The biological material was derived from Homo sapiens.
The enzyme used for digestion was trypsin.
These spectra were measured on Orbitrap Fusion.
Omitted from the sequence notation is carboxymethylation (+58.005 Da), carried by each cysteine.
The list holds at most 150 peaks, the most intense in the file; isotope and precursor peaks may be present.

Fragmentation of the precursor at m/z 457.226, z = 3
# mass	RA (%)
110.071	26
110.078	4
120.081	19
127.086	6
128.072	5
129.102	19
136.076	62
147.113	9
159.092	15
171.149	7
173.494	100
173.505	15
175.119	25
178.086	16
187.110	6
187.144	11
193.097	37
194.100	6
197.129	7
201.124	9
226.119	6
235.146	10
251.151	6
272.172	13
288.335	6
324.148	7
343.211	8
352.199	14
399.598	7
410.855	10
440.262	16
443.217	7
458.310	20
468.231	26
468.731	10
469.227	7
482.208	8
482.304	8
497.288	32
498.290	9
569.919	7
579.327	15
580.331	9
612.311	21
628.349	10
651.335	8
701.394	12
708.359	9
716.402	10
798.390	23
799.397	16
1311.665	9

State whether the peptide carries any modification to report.
Yes (deamidation on N7).

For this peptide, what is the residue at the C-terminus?
Arginine, i.e. R.

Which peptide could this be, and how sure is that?
* GYTIHWN(deam)GPAPR (secure)

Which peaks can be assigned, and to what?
{"110.071": "H immonium", "136.076": "Y immonium", "159.092": "W immonium", "175.119": "y1", "193.097": "a2", "194.100": "a2 M+1", "226.119": "int(GPA)", "251.151": "int(IH)", "272.172": "y2", "324.148": "int(HW)", "343.211": "y3", "352.199": "int(TIH)", "440.262": "y4", "468.231": "y8²⁺", "468.731": "y8²⁺ M+1", "497.288": "y5", "498.290": "y5 M+1", "612.311": "y6", "798.390": "y7", "799.397": "y7 M+1"}

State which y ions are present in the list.
y1, y2, y3, y4, y5, y6, y7 and y8.

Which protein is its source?
Cell surface hyaluronidase CEMIP2 (CEMIP2, Q9UHN6), residues 1043 to 1054.